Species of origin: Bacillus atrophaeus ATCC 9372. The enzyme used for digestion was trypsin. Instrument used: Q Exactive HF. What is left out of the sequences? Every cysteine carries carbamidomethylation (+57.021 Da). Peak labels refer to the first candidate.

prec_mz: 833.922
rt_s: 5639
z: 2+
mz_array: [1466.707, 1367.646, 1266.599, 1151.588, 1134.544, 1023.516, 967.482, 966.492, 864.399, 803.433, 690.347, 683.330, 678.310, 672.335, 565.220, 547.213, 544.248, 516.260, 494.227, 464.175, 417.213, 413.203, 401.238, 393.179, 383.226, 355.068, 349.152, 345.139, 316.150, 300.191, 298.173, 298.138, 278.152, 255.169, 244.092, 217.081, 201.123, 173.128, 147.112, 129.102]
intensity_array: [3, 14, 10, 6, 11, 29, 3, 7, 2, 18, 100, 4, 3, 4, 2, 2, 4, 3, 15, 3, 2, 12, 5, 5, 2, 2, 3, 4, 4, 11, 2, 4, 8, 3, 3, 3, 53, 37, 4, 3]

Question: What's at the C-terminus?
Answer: K (lysine).

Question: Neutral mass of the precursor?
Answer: The calculation (m/z − 1.00728) × 2 returns 1665.829 Da.

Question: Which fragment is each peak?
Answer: y1 +K at 147.11, y2 +M at 278.15, y3 +D at 393.18, y4 +T at 494.23, y6 +PV at 690.35, y7 +I at 803.43, y8 +Y at 966.49, y9 +G at 1023.52, y11 +DQ at 1266.60, y12 +T at 1367.65, y13 +V at 1466.71, b2 +SI at 201.12, b3 +V at 300.19, b4 +T at 401.24, b5 +D at 516.26, b8 +QGY at 864.40, y1-H2O at 129.10, y6-H2O at 672.34, y10-NH3 at 1134.54, b4-H2O at 383.23, b7-H2O at 683.33, a2 at 173.13, internal-TD at 217.08, internal-DQ at 244.09, internal-VTD-H2O at 298.14, internal-PVT at 298.17, internal-VTD at 316.15, internal-TDQ at 345.14, internal-QGY at 349.15, internal-PVTD at 413.20, internal-DQGY at 464.18

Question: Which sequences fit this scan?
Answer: SIVTDQGYIPVTDMK 0.99

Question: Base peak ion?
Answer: Peak m/z 690.347 -> y6: the last 6 residues (PVTDMK), charge 1+.